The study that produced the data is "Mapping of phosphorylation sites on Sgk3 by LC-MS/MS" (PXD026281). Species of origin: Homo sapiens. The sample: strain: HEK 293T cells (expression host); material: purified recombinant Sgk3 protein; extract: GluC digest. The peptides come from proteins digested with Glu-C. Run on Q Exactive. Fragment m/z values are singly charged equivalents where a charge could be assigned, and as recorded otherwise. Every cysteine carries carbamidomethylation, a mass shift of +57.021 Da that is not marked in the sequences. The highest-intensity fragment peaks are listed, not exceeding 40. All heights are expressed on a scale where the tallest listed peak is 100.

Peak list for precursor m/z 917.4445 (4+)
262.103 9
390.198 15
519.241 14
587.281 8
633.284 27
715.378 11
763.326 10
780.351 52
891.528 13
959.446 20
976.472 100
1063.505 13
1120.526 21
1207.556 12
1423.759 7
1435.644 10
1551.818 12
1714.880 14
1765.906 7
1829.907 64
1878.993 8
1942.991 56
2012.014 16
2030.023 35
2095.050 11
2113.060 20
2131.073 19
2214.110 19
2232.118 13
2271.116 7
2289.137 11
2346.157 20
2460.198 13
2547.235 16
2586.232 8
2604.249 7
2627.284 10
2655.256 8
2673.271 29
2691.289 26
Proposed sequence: SKGKITYLKGEAM(+15.99)QYDLSTTGGNSGSPVFNEKNE
Posterior probability: 0.99
Calculated mass: 3665.7519 Da
Explained intensity: 98%
Cleavages seen: 20 of 33
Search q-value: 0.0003
Protein: Glutamyl endopeptidase (sspA, P0C1U8)
Protein positions: 214-247
Stretches of unproven order: S1-L8, K9-M13, P27-V28, N33-E34
Marked peaks: 262.103 -> y2, 390.198 -> y3, 519.241 -> y4, 587.281 -> int. PVFNE, 633.284 -> y5, 715.378 -> int. PVFNEK, 763.326 -> y6-NH3, 780.351 -> y6, 891.528 -> b8, 959.446 -> y8-NH3, 976.472 -> y8, 1063.505 -> y9, 1120.526 -> y10, 1207.556 -> y11, 1423.759 -> b13, 1435.644 -> y14, 1551.818 -> b14, 1714.880 -> b15, 1765.906 -> b16-CH4SO, 1829.907 -> b16, 1878.993 -> b17-CH4SO, 1942.991 -> b17, 2012.014 -> b18-H2O, 2030.023 -> b18, 2113.060 -> b19-H2O, 2131.073 -> b19, 2214.110 -> b20-H2O, 2232.118 -> b20, 2271.116 -> b21-H2O, 2289.137 -> b21, 2346.157 -> b22, 2460.198 -> b23, 2547.235 -> b24, 2586.232 -> b25-H2O, 2604.249 -> b25, 2627.284 -> b26-CH4SO, 2673.271 -> b26-H2O, 2691.289 -> b26